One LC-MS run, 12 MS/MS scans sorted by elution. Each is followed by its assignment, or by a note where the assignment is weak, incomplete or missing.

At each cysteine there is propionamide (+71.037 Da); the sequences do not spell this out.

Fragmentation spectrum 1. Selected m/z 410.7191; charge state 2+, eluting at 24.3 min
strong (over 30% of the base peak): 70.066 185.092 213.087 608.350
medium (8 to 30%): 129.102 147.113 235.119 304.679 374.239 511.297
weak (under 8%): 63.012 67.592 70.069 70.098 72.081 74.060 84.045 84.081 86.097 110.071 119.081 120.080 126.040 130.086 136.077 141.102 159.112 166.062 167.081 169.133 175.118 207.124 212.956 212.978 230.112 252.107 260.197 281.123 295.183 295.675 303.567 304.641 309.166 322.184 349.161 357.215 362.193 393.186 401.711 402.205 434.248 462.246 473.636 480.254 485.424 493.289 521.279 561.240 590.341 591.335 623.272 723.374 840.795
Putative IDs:
1. PDPHNLK, probability 99%
Assignments:
ion	m/z
imm(P)	70.07
y5	608.35
b2	213.09
a2	185.09
y5 2+	304.68
y3	374.24
internal PH	235.12
y1	147.11
y1-H2O	129.10
y4	511.30
imm(K-NH3)	84.08
y1-NH3	130.09
imm(L/I)	86.10
internal PHNL	462.25
internal PHN	349.16
b5 2+	281.12
imm(H)	110.07
y6	723.37
internal HN	252.11
y6 2+	362.19
b5	561.24
p-NH3 2+	402.21
y4-H2O	493.29
y3-NH3	357.22
p-H2O 2+	401.71
internal PH-CO	207.12
y2	260.20

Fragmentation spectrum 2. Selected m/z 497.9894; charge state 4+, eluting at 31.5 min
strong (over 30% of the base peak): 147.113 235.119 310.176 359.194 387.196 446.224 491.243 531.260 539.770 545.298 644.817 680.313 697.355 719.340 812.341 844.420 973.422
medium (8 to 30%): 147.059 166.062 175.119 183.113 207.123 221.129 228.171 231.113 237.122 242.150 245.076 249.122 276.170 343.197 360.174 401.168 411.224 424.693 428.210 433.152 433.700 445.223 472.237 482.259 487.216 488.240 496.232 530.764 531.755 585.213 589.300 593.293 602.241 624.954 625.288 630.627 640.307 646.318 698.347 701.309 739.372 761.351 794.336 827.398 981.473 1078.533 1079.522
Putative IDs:
1. VKDENDQ(-17.03)VPHFSQATYK, probability 75%
2. something unlisted, probability 25%
Assignments:
ion	m/z
internal PH	235.12
y9 2+	539.77
y7	844.42
y8 2+	491.24
y1	147.11
y6	697.36
y11 2+	644.82
y9-NH3 2+	531.26
b7	812.34
y2	310.18
y4	482.26
y9-H2O 2+	530.76
y3	411.22
y9	1078.53
internal KDEN	487.22
internal PH-CO	207.12
b4	472.24
y7-NH3	827.40
y8	981.47
y16 3+	630.63
b6	701.31
y5-NH3	593.29
internal Q(-17.03)VPH	445.22
b2	228.17
b3	343.20
y10 2+	589.30
internal DE	245.08
b7-H2O	794.34

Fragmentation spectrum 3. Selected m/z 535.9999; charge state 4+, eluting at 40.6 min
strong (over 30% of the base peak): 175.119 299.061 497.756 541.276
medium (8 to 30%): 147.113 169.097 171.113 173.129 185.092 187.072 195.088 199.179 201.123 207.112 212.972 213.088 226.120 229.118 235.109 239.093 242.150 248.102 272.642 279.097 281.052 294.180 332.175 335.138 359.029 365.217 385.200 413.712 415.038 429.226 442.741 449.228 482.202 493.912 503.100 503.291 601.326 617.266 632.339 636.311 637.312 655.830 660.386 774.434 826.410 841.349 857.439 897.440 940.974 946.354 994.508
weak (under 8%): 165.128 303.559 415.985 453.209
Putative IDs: none found

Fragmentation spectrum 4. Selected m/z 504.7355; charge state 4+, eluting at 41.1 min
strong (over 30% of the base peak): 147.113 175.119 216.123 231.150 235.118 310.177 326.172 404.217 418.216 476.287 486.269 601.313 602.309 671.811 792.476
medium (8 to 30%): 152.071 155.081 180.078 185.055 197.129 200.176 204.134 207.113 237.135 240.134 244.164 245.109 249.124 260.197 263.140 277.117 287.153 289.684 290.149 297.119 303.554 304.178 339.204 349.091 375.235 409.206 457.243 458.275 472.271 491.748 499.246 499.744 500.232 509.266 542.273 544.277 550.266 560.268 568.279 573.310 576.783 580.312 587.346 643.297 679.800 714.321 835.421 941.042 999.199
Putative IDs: unknown

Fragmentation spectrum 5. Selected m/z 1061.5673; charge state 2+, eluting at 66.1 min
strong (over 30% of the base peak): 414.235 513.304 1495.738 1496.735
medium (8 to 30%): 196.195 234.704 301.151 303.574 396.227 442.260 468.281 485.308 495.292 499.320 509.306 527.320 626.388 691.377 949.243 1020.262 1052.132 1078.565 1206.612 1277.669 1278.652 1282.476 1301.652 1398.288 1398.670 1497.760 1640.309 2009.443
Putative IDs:
1. VTGAALIPPPGGTALTSQAQAAE with an M+1 precursor, probability 60%
2. something unlisted, probability 40%
Assignments:
ion	m/z
y16 isotope	1496.74
y16	1495.74
b6	513.30
b7	626.39
a6	485.31
internal TGAA	301.15
b6-H2O	495.29

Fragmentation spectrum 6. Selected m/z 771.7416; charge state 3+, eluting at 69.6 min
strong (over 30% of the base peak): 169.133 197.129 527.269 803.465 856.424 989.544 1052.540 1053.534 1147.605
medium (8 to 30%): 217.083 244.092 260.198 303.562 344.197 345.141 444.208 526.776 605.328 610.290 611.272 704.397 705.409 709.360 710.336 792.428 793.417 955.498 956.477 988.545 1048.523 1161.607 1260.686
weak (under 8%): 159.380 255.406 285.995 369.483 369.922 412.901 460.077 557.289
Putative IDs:
1. VKDVYVVTDQIPVFVTM(+15.99)SQK with an M+1 precursor, probability 85%
2. something unlisted, probability 15%
Assignments:
ion	m/z
y9	1052.54
b10	1147.61
y9-CH4SO isotope	989.54
y7	856.42
b7	803.47
y9-CH4SO	988.55
b6	704.40
y3-H2O	344.20
y9 2+	526.78
b11	1260.69
internal TDQ	345.14
y7-CH4SO	792.43
internal VTDQ	444.21
y5	610.29
y6	709.36
b5	605.33
y8	955.50

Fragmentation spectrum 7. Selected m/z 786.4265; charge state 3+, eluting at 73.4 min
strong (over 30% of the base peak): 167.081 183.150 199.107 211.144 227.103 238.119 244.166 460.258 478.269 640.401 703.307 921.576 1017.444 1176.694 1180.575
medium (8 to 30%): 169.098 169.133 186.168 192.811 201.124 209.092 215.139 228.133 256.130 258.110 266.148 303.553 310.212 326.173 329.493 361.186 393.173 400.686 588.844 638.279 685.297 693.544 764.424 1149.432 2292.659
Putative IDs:
1. QEMSLNPPPSVPSAPALPSIVPK with an M+1 precursor, probability 90%
Assignments:
ion	m/z
y9	921.58
y6	640.40
y12	1176.69
y2	244.17
b6	703.31
internal PSA-H2O	238.12
internal PPPSV	478.27
b11	1180.58
internal IVP	310.21
internal PSA	256.13
y12 2+	588.84
b6-H2O	685.30
b2	258.11

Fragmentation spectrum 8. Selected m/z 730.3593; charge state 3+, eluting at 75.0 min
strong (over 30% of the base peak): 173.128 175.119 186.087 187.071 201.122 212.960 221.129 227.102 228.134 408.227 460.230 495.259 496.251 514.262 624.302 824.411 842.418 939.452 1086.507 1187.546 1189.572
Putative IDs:
1. GQTQVLCTVTFDSLESNFK with an M+1 precursor, probability 99%
Assignments:
ion	m/z
y5	624.30
y10	1187.55
y7	824.41
y8	939.45
y9	1086.51
internal TV-CO	173.13
b2	186.09
internal TV	201.12
y3	408.23
y4	495.26
b5-H2O	496.25
b5	514.26
internal QV	228.13

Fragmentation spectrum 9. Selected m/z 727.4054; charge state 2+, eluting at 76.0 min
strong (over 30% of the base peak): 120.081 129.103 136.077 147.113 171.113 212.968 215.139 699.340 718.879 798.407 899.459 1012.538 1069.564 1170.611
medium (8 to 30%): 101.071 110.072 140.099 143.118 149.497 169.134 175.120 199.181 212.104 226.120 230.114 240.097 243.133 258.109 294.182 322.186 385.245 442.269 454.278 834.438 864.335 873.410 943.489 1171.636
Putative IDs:
1. VALTGLTVAE(+14.02)YFR, probability 85%
2. something unlisted, probability 15%
Assignments:
ion	m/z
y7	899.46
imm(F)	120.08
b2	171.11
y9	1069.56
imm(Y)	136.08
y8	1012.54
y10	1170.61
y5	699.34
y6	798.41
internal LT	215.14
p-NH3 2+	718.88
y1	175.12
a2	143.12
b4	385.25
y2	322.19
b5	442.27

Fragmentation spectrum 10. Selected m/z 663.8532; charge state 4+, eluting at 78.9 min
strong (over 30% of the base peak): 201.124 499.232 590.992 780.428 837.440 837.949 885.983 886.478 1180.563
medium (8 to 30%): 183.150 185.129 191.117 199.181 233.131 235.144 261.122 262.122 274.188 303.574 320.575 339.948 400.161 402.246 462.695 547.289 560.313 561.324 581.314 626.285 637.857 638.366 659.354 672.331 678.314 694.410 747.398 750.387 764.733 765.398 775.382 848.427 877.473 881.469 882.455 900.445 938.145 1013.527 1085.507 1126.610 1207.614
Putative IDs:
1. FDHVPLATPNGDILIRDLNFEVR with an M+1 precursor, probability 55%
2. FDHVPLATPN(+0.98)GDILIRDLNFEVR, probability 35%
The 1 Da shift has two readings: isotope or deamidation.
Assignments, assuming the first:
ion	m/z
y15 2+ isotope	886.48
y15 2+	885.98
y13 2+	780.43
y14 2+ isotope	837.95
y15 3+	590.99
y14 2+	837.44
b4	499.23
b3	400.16
y15-NH3 2+	877.47
y2	274.19
y11 2+	694.41
y20 2+	1126.61
p-NH3 4+	659.35
y10 2+	637.86
b8	881.47
y9 2+	581.31
b20 3+	750.39

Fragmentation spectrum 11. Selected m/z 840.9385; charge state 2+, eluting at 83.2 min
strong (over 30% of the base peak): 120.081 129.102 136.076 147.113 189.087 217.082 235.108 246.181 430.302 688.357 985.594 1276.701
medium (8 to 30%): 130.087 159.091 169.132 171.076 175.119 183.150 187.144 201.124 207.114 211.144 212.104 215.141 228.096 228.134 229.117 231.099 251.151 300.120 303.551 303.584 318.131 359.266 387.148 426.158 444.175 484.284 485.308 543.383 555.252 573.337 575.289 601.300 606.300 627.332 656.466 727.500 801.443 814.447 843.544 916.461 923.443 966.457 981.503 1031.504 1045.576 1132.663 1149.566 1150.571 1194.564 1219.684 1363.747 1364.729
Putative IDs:
1. SETSGSFE(+14.02)DALLAIVK, probability 80%
2. SETSGSFED(+14.02)ALLAIVK, probability 10%
The fragments leave the site open.
Assignments, assuming the first:
ion	m/z
b2	217.08
imm(F)	120.08
y9	985.59
y12	1276.70
a2	189.09
y2	246.18
y1	147.11
y1-H2O	129.10
y4	430.30
internal SF	235.11
y10	1132.66
internal SF-CO	207.11
b3-H2O	300.12
y11	1219.68
y13	1363.75
y5	543.38
y7	727.50
y1-NH3	130.09
b5-H2O	444.18
y3	359.27
b4-H2O	387.15
b3	318.13
y6	656.47
internal ET	231.10

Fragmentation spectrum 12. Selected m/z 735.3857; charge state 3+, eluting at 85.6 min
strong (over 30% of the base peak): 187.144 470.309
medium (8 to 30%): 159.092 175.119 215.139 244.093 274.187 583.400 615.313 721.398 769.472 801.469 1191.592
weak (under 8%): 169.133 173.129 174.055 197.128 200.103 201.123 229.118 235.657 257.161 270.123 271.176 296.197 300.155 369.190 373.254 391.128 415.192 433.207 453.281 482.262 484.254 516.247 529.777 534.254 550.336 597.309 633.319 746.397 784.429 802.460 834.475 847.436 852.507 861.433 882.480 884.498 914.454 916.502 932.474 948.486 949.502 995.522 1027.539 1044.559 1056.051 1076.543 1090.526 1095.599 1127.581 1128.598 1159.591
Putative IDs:
1. TLW(+31.99)TVLDAIDQM(+15.99)WLPVVR, probability 90%
Assignments:
ion	m/z
y4	470.31
a2	187.14
imm(W)	159.09
y6	769.47
y1	175.12
y5	583.40
b2	215.14
internal DQ	244.09
y2	274.19
b5-H2O	615.31
internal LD	229.12
y7	916.50
internal LDA	300.16
y4-NH3	453.28
b8	932.47
b7	861.43
y3	373.25
internal TV	201.12
internal DQM(+15.99)	391.13
internal PVV	296.20
b8-H2O	914.45
y9	1159.59
b6	746.40
y9-CH4SO	1095.60
b5	633.32
y8	1044.56
b3	433.21
y4 2+	235.66
b2-H2O	197.13
internal TV-CO	173.13
b4	534.25
y7-CH4SO	852.51
b4-H2O	516.25
b9-H2O	1027.54
y2-NH3	257.16
y16 2+	995.52
b3-H2O	415.19

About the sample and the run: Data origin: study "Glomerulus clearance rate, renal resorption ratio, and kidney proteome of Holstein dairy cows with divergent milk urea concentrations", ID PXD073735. Sample organism: Bos taurus. The sample: strain: German Holstein; material: kidney cortex and medulla; medium: total mixed ration, 15% crude protein. enzyme=trypsin. Recorded on Q Exactive HF.